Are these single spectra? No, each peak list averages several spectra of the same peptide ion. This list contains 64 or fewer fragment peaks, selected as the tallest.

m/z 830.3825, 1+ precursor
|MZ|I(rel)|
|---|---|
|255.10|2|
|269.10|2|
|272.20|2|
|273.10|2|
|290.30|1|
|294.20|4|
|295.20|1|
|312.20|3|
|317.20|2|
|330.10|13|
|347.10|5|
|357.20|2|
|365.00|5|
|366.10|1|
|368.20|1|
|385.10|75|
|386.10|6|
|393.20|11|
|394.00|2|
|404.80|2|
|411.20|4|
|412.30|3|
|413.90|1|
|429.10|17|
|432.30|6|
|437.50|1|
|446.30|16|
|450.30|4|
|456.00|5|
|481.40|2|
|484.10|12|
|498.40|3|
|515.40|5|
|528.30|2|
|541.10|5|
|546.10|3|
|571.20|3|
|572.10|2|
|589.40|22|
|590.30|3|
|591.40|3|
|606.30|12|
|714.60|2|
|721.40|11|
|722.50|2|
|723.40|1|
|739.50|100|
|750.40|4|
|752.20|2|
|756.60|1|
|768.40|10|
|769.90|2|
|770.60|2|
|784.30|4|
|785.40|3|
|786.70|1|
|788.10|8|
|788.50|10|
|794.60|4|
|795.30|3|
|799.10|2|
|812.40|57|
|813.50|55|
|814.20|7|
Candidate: Q[-17.0265]IC[+57.0215]VGDR
How sure: almost certain, 99%
Modifications: cyclisation to pyroglutamate on Q1 and carbamidomethylation on C3
Share of listed intensity explained: 37%
Cleavages seen: 3 of 6
From protein: Cathepsin G (CTSG, P08311)
Protein positions: 184-190
Species: Homo sapiens
Stretches of unproven order: Q1-I2, G5-R7
Interpreted peaks: [(330.10, "y3-NH3"), (385.10, "b3"), (386.10, "b3 iso1"), (429.10, "y4-NH3"), (446.30, "y4"), (484.10, "b4"), (606.30, "y5"), (812.40, "precursor-H2O")]

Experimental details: The sample material stems from Homo sapiens. Ion dissociation was performed by CID. Expect fragment mass errors of up to 0.5 m/z.